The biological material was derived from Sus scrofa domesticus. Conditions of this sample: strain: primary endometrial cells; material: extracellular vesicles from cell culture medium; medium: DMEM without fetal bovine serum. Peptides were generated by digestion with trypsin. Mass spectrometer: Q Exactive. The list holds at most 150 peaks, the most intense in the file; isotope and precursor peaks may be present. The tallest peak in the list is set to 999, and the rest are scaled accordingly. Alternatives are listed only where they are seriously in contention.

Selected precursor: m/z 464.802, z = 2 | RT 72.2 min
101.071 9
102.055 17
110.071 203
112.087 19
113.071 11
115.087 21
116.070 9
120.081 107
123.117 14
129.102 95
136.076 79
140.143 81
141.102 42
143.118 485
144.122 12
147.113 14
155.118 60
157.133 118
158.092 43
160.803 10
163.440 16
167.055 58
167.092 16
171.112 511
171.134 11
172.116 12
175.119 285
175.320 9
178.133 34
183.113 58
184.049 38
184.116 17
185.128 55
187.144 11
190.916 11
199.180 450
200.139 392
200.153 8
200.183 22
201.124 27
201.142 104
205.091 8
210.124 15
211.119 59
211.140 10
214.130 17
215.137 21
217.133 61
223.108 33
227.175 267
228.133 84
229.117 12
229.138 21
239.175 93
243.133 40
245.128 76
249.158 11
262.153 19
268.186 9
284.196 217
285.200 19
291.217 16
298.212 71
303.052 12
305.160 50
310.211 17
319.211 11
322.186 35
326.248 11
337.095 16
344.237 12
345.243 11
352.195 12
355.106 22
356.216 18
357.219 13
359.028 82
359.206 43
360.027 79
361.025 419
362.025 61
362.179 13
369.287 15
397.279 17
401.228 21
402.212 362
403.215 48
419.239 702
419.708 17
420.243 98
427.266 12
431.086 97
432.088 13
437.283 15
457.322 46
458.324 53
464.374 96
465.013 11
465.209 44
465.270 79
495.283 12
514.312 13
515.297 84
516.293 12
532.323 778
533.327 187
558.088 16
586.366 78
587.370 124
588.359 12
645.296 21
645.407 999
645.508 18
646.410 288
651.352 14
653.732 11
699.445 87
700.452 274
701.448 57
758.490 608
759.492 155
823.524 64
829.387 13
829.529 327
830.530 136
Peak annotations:
| m/z | ion |
|---|---|
| 645.407 | y5+ |
| 532.323 | y4+ |
| 419.239 | y3+ |
| 758.490 | y6+ |
| 171.112 | b2+ |
| 143.118 | a2+ |
| 199.180 | int(II-CO) |
| 402.212 | y3-NH3+ |
| 829.529 | y7+ |
| 646.410 | y5+ isotope |
| 175.119 | y1+ |
| 227.175 | int(II) |
| 284.196 | b3+ |
| 533.327 | y4+ isotope |
| 759.492 | y6+ isotope |
| 830.530 | y7+ isotope |
| 157.133 | int(AI-CO) |
| 120.081 | imm(F) |
| 420.243 | y3+ isotope |
| 515.297 | y4-NH3+ |
| 245.128 | int(PF) |
| 298.212 | int(AII) |
| 217.133 | int(PF-CO) |
| 185.128 | int(AI) |
| 305.160 | y2-NH3+ |
| 403.215 | y3-NH3+ isotope |
| 158.092 | y1-NH3+ |
| 322.186 | y2+ |
| 200.183 | int(II-CO) isotope |
| 401.228 | y3-H2O+ |
| 112.087 | imm(R-NH3) |
| 285.200 | b3+ isotope |
| 397.279 | b4+ |
| 369.287 | a4+ |
| 514.312 | y4-H2O+ |
| 172.116 | b2+ isotope |
| 144.122 | a2+ isotope |
What it could be:
  VAIIIPFR (almost certain, 99%)
Formula: C46H77N11O9 | Calculated mass: 927.5906 Da | Share of listed intensity explained: 65% | Bond coverage: 7 of 7 | Residues whose order the peaks leave open: none